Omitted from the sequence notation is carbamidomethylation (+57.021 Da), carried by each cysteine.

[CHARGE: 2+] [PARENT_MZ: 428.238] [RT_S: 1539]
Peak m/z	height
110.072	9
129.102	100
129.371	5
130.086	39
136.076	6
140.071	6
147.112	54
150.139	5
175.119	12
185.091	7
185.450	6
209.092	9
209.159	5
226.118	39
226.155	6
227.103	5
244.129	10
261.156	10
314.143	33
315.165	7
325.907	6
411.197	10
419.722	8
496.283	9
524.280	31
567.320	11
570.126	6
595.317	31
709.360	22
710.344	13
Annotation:
y1 +K	147.112
y2 +N	261.156
b2 +[+42.0106]-RD	314.143
b3 +P	411.197
b4 +L	524.280
b5 +A	595.317
b6 +N	709.360
y1-H2O	129.102
y1-NH3	130.086
y2-NH3	244.129
y3-NH3	315.165
a4	496.283
a5	567.320
prec-NH3^2	419.722
Potential peptides:
1) [+42.0106]-RDPLANK - 0.80
Observed mass: 854.461 Da

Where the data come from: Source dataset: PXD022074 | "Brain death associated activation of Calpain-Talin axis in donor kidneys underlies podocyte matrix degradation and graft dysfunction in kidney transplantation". Sample organism: Homo sapiens. Recorded for this sample: run type: fraction series; material: kidney cortex biopsy, pooled; fraction: gel slice 18. Protease used: trypsin. The data come from Q Exactive HF.